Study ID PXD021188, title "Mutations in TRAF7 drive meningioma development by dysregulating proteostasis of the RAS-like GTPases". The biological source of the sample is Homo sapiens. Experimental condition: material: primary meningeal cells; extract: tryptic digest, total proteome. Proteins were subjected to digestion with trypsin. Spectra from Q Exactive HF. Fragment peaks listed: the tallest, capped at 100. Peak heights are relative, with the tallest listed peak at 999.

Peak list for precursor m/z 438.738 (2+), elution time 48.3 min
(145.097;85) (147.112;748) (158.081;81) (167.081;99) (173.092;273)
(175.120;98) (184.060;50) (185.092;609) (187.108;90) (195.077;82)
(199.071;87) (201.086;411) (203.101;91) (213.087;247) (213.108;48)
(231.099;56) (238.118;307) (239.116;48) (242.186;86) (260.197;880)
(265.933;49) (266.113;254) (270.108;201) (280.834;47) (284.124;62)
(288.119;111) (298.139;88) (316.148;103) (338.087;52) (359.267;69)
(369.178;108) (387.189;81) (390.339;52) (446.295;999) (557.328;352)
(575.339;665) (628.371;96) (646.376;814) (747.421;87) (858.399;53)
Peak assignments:
147.112: y1 +K
260.197: y2 +L
359.267: y3 +V
446.295: y4 +S
575.339: y5 +E
646.376: y6 +A
747.421: y7 +T
231.099: b2 +ET
242.186: y2-H2O
557.328: y5-H2O
628.371: y6-H2O
213.087: b2-H2O
284.124: b3-H2O
203.101: a2
145.097: internal TA-CO
173.092: internal TA
187.108: internal SV
201.086: internal AE
270.108: internal AES-H2O
288.119: internal AES
298.139: internal ESV-H2O
316.148: internal ESV
387.189: internal AESV
Potential peptides:
  ETAESVLK (prob. 99%)
Modified residues: none; Chemical formula: C37H65N9O15; Bonds covered: 7 of 7; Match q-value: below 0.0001; Source protein: Heat shock 70 kDa protein 4 (HSPA4, P34932); Protein's organism: Homo sapiens; Measured neutral mass: 875.461 Da; Order not shown by the fragments: none